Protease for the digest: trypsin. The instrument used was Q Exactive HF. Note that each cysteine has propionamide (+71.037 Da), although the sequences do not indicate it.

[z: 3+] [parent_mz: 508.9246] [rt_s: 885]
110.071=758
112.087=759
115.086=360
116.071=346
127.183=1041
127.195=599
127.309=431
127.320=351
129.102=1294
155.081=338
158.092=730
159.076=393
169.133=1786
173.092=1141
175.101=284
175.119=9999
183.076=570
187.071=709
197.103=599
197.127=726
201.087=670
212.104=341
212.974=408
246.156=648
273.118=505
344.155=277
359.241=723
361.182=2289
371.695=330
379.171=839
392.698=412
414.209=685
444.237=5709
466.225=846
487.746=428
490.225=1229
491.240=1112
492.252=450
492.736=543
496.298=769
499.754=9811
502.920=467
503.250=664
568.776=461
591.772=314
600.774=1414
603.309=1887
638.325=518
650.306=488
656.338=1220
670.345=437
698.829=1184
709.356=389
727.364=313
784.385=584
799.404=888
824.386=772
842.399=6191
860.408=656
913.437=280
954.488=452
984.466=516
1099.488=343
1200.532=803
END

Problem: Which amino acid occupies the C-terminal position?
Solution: Arginine [R].

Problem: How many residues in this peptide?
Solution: It contains 13 residues.

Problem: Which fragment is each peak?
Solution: 175.12 (y1+) | 246.16 (y2+) | 359.24 (y3+) | 496.30 (y4+) | 670.35 (y5+) | 784.39 (y6+) | 392.70 (y6++) | 913.44 (y7+) | 984.47 (y8+) | 492.74 (y8++) | 1099.49 (y9+) | 1200.53 (y10+) | 600.77 (y10++) | 650.31 (y11++) | 698.83 (y12++) | 466.23 (y12+++) | 158.09 (y1-NH3+) | 591.77 (y10-H2O++) | 502.92 (precursor-H2O+++) | 503.25 (precursor-NH3+++) | 110.07 (immonium H) | 112.09 (immonium R-NH3)

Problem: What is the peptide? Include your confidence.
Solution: {"KPVTDAENCHLAR": "99%"}